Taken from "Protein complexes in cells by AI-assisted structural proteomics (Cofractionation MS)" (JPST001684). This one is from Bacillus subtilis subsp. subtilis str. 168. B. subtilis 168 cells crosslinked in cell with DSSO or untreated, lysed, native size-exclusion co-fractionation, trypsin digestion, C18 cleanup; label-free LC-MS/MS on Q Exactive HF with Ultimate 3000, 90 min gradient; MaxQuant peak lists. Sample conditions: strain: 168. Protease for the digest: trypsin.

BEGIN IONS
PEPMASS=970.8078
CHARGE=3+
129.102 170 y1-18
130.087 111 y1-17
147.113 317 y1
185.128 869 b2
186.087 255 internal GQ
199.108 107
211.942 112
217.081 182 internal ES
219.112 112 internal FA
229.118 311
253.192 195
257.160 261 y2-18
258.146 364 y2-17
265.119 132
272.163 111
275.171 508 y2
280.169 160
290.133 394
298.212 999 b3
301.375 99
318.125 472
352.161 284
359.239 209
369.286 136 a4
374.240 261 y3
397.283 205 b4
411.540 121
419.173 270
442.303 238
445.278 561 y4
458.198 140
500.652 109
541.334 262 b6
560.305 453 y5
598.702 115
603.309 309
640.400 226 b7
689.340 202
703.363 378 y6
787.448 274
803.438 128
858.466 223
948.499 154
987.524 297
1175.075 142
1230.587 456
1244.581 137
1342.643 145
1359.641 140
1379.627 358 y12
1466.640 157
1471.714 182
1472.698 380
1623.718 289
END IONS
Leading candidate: LALVSGVFAESGQNASSTDEMLE[+14.0157]DAVQK
Confidence in the match: 30%
Other possibilities: LALVSGVFAESGQNASSTDE[+14.0157]MLEDAVQK (prob. 5%)
Observed mass: 2909.402 Da